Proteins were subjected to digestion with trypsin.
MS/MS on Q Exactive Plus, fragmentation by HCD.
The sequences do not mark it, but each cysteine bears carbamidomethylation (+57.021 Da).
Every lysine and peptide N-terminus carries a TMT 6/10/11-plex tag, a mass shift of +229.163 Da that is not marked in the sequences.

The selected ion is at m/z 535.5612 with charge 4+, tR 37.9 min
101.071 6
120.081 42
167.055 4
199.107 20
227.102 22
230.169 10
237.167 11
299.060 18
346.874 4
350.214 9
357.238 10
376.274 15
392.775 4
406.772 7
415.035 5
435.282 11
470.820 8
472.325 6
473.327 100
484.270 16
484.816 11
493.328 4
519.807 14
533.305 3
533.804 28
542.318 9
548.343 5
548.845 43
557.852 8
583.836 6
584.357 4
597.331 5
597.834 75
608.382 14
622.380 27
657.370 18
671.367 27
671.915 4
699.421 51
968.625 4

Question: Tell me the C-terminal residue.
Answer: It is lysine (K).

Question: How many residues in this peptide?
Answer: 13 residues.

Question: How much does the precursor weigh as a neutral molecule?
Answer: It is 2138.216 Da, since (m/z − 1.00728) × 4 gives that value.

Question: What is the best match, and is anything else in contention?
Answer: KGS[Phospho]VGVQFVPEPK
Confidence: 0.99

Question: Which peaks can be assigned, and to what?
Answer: y2 at 473.327, b7++ at 597.834, y4 at 699.421, b7-H3PO4++ at 548.845, imm(F) at 120.081, b6++ at 533.804, b8++ at 671.367, b8-H3PO4++ at 622.380, int. PE at 227.102, int. PE-CO at 199.107, b5++ at 484.270, y1 at 376.274, y2++ at 237.167, b6-H3PO4++ at 484.816, b5-H3PO4++ at 435.282, whole tag at 230.169, b3-H3PO4++ at 357.238, y4++ at 350.214, b4-H3PO4++ at 406.772, imm(Q) at 101.071, b9-H3PO4++ at 671.915, b6-H3PO4 at 968.625, y3-H2O at 584.357

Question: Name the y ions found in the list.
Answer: y1, y2 and y4.

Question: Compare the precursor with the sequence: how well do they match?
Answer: Calculated m/z: 535.5600; error: +2.2 ppm.

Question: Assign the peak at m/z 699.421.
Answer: The ion observed at m/z 699.421 is y4. It represents the last 4 residues (PEPK), charge 1+.

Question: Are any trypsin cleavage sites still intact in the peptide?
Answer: 1 missed: after K1.